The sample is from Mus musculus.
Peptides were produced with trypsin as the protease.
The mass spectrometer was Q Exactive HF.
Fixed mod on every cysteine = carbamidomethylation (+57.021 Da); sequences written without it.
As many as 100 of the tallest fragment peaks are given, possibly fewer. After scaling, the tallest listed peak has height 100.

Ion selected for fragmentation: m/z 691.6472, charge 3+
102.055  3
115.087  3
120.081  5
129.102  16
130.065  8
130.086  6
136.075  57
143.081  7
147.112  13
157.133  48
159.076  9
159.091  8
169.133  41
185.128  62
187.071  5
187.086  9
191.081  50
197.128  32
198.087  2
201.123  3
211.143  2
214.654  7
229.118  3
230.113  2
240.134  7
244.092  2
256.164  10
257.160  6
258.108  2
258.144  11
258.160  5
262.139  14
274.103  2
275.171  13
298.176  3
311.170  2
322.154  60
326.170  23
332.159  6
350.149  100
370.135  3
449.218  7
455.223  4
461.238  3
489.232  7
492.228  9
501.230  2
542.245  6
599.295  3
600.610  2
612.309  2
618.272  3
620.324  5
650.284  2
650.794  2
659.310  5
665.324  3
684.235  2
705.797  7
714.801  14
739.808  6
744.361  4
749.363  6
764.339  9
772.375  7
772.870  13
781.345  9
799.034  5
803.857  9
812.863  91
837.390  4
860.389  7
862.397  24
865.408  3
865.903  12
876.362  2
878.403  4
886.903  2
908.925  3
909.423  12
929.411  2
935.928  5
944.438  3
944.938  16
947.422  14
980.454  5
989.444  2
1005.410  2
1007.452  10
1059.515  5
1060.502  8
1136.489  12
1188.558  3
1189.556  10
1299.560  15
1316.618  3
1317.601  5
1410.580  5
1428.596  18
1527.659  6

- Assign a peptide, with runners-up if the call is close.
  YWVPVEYEEEEKTEDK
Estimated probability: 0.99
Other candidates: none in contention

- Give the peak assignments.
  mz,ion
102.055,immonium E
129.102,y1-H2O+
130.086,y1-NH3+
136.075,immonium Y
147.112,y1+
159.091,immonium W
169.133,internal VP-CO
187.086,y3-H2O++
197.128,internal VP
201.123,internal VE-CO
229.118,internal VE
240.134,internal EK-H2O
258.144,internal EK
262.139,y2+
322.154,a2+
326.170,internal PVE
350.149,b2+
449.218,b3+
489.232,internal PVEY
492.228,y4+
542.245,y13+++
618.272,internal PVEYE
620.324,y5+
650.284,y10++
705.797,y11-H2O++
714.801,y11++
749.363,y6+
764.339,y12++
803.857,y13-H2O++
812.863,y13++
860.389,y7-H2O+
862.397,y14++
878.403,y7+
989.444,y8-H2O+
1007.452,y8+
1136.489,y9+
1299.560,y10+
1410.580,y11-H2O+
1428.596,y11+
1527.659,y12+
Further peaks fit a co-eluting peptide: LAASGEGGLQELSGHFENQK, charge 3, m/z 691.34; its peaks: b2+ 185.128, b3+ 256.164, y2+ 275.171, y5+ 665.324, y9+ 1059.515, y10+ 1188.558, y11+ 1316.618